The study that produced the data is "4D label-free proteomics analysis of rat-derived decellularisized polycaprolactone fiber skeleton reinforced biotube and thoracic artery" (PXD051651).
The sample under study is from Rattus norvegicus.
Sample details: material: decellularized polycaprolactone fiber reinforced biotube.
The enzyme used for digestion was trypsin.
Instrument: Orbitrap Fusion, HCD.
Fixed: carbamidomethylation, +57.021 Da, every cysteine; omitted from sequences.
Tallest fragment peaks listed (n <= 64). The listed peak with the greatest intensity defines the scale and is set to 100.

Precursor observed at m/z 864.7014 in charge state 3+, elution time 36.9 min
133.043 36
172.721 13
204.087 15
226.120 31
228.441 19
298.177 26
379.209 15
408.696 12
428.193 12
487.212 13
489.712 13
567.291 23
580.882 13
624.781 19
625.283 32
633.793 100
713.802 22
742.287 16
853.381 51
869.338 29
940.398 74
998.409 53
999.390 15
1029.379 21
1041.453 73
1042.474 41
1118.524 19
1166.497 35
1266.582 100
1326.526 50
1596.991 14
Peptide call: PVTPPGECCPACPQTSGGGDTSFGR (90%)
Modified residues: only the fixed ones | Molecular formula: C105H162N32O39S3 | Taxon: Rattus norvegicus | Neutral mass: 2591.082 Da | Cleavage: one end was not made by the enzyme | Residues whose order the peaks leave open: P1-T3, P4-C9, P10-A11, P13-Q14, G17-D20, T21-S22, F23-R25
Marked peaks: y3 379.209, y5 567.291, y9 853.381, y10 940.398, y11 1041.453, y13 1266.582, y13 2+ 633.793, y14 2+ 713.802, b3 298.177, b9 998.409, b11 1166.497, b12 1326.526, y13-H2O 2+ 624.781, y13-NH3 2+ 625.283, y17-NH3 2+ 869.338, int. PQ 226.120, imm(C(cam)) 133.043